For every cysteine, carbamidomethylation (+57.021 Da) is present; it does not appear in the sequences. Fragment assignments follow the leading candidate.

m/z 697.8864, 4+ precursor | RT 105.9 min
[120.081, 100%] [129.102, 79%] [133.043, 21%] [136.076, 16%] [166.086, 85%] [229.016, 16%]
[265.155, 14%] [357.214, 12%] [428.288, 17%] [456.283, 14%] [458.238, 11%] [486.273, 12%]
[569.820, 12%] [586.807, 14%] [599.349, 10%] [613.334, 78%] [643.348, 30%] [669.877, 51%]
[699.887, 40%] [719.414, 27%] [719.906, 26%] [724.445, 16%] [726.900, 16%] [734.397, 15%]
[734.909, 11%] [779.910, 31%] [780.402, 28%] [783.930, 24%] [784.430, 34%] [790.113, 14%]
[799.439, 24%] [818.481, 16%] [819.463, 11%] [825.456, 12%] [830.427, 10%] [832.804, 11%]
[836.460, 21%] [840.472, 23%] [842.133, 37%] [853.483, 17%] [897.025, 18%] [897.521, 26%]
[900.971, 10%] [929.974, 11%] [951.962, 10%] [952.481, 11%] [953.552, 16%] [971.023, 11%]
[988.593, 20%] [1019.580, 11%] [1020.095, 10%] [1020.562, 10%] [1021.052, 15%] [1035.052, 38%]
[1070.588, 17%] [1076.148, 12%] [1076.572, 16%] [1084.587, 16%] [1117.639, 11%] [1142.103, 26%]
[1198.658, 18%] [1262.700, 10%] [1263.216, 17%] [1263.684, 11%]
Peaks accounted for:
ion	m/z
y1 +F	166.086
y2 +V	265.155
y6	719.414
y7 +V	818.481
y9 +GL	988.593
y10 +E	1117.639
b3 +KID	357.214
b4 +V	456.283
b10++	586.807
b11++ +L	643.348
b12++ +L	699.887
b13++ +C	779.910
b14++ +L	836.460
b15++ +E	900.971
b20++	1142.103
b21++ +L	1198.658
b21+++	799.439
b22++ +Q	1262.700
b22+++	842.133
a4	428.288
immonium F	120.081
immonium C(cam)	133.043
immonium Y	136.076
Peptide call: KIDVPANRYDLLCLEGLVRGLQVF (99%)
Modified residues: only the fixed ones; Molecular formula: C126H206N34O35S; Share of listed intensity explained: 43%; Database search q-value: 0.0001; From protein: Phenylalanine--tRNA ligase beta subunit (FARSB, Q9NSD9); Protein's organism: Homo sapiens; Measured neutral mass: 2787.516 Da

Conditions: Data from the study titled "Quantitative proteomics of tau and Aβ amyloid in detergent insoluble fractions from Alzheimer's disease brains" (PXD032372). The sample under study is from Homo sapiens. The sample: material: frontal cortex; clinical group: Alzheimer's disease. The peptides come from proteins digested with Lys-N. Spectra were recorded on Orbitrap Eclipse using HCD fragmentation.